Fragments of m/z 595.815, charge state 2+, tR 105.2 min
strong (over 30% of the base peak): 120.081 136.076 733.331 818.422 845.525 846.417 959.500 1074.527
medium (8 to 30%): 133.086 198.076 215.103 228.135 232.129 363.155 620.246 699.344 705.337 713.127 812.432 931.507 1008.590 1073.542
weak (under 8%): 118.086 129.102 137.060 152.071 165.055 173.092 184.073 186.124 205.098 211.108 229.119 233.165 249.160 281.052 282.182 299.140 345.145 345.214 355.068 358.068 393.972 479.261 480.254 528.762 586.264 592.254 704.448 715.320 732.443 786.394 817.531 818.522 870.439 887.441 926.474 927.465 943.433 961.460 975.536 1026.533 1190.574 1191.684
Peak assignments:
118.086  y1+ +V
232.129  y2+ +N
345.214  y3+ +L
205.098  b2+ +FG
620.246  b5+ +YDH
733.331  b6+ +L
846.417  b7+ +I
959.500  b8+ +L
480.254  b8++
1073.542  b9+ +N
215.103  y2-NH3+
1026.533  y9-NH3+
715.320  b6-H2O+
528.762  b9-NH3++
592.254  a5+
705.337  a6+
818.422  a7+
931.507  a8+
228.135  internal LN
479.261  internal DHLI
120.081  imm F
136.076  imm Y
Proposed sequence: FGYDHLILNV [secure]
Chemical formula: C57H83N13O15; Explained intensity: 55%; Bond coverage: 6 of 9; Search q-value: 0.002; Taxon: Homo sapiens; Measured neutral mass: 1189.615 Da; Residues the ladder does not order: F1-G2, Y3-H5

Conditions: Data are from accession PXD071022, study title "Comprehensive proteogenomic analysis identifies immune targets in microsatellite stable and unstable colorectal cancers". The sample is from Homo sapiens. Undigested sample; no protease applied. Data were collected on Orbitrap Ascend.